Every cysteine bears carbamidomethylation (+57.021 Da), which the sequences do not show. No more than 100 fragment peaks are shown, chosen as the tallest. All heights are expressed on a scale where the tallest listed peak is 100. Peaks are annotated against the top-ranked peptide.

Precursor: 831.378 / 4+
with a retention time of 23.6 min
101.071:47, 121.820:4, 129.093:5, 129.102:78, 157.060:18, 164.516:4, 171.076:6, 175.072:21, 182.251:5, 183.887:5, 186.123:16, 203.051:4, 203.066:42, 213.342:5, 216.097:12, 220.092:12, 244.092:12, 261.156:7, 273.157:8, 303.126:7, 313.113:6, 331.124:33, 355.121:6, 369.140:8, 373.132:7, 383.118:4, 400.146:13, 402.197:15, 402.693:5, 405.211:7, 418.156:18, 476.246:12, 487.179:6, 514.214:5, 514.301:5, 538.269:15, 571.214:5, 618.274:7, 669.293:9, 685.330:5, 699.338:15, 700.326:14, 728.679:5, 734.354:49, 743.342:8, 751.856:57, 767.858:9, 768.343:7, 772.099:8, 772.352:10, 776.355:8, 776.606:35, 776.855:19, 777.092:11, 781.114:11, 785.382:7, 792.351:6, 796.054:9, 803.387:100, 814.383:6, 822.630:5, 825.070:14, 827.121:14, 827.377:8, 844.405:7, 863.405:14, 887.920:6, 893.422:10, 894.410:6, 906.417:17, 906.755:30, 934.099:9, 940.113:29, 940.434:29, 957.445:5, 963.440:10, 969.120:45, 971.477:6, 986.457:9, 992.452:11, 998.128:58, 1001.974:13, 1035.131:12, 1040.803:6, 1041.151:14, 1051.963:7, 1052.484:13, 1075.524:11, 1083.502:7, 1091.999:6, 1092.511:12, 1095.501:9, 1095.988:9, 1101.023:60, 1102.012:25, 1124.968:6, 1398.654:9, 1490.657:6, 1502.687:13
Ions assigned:
- 261.156: y2 +NK
- 405.211: y4 +GS
- 476.246: y5 +A
- 803.387: y8 +PTE
- 402.197: y8++
- 1075.524: y11 +SGK
- 538.269: y11++
- 1502.687: y16
- 751.856: y16++
- 844.405: y18++ +GK
- 887.920: y19++ +S
- 1001.974: y22++ +GGN
- 1052.484: y23++ +T
- 1101.023: y24++ +P
- 734.354: y24+++
- 796.054: y26+++ +GK
- 825.070: y27+++ +S
- 863.405: y28+++ +D
- 906.417: y29+++ +E
- 940.113: y30+++ +T
- 969.120: y31+++ +S
- 998.128: y32+++ +S
- 1040.803: y33+++ +Q
- 203.066: b2 +SD
- 331.124: b3 +Q
- 418.156: b4 +S
- 906.755: b29+++
- 992.452: b32+++ +EAG
- 129.102: y1-H2O
- 785.382: y8-H2O
- 971.477: y10-NH3
- 743.342: y16-NH3++
- 1091.999: y24-H2O++
- 1092.511: y24-NH3++
- 313.113: b3-H2O
- 400.146: b4-H2O
- 487.179: b5-H2O
- 175.072: a2
- 303.126: a3
- 827.121: precursor-NH3++++
- 186.123: internal GK
- 216.097: internal QS
- 244.092: internal DQ
- 273.157: internal SGK
- 101.071: immonium Q
- 827.377: precursor-NH3++++ 13C
Best hit: SDQSSTEDSGKPTGGNSGKPTGGDSGKPTEAGSNK, almost certain
Modifications: none; Chemical formula: C130H212N42O60; Backbone bonds with an ion: 21 of 34; Taxon: Mus musculus; Precursor neutral mass: 3321.483 Da; Order taken from the database: S1-D2, G10-K11, G14-N16, G18-K19, P20-D24, S25-K27, P28-T29, N34-K35

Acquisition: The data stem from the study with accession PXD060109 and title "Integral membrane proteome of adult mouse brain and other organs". The specimen is from Mus musculus. Sample details: genotype: wild type; material: intestine; extract: integral membrane fraction (carbonate-extracted); time: adult. Proteins were digested with trypsin.